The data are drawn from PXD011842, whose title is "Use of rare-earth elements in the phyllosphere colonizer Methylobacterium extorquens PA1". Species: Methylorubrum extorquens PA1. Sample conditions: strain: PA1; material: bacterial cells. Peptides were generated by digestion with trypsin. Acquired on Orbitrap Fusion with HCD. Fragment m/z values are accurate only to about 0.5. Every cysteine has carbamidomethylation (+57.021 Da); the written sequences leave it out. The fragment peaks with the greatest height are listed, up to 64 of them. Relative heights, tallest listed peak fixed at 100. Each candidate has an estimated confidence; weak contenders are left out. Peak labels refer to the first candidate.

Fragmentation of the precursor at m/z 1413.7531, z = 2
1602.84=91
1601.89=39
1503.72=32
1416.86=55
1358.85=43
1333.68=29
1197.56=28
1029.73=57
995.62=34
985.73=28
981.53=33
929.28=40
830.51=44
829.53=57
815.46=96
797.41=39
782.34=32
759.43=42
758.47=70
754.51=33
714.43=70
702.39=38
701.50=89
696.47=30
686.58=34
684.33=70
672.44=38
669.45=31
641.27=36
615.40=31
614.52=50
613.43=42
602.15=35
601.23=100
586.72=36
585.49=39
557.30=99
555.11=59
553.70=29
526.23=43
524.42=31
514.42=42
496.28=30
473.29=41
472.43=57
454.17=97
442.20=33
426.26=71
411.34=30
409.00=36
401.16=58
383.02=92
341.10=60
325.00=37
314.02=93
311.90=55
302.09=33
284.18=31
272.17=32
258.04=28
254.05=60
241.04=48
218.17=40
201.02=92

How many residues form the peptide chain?
Length: 29 residues.

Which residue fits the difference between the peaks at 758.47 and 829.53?
Taking the difference yields 71.06, in agreement with alanine (A), residue mass 71.04.

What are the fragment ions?
218.17 (y2+) | 557.30 (y5+) | 614.52 (y6+) | 701.50 (y7+) | 758.47 (y8+) | 829.53 (y9+) | 1029.73 (y11+) | 1358.85 (y14+) | 1601.89 (y17+) | 201.02 (b2+) | 401.16 (b4+) | 472.43 (b5+) | 585.49 (b6+) | 714.43 (b7+) | 815.46 (b8+) | 696.47 (b7-H2O+) | 797.41 (b8-H2O+) | 995.62 (b10-H2O+) | 985.73 (a10+) | 1197.56 (a12+) | 702.39 (y7+ isotope) | 759.43 (y8+ isotope)

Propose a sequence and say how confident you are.
AELSAIETPTLVSVGTLDTVAGSGPELAK, 99%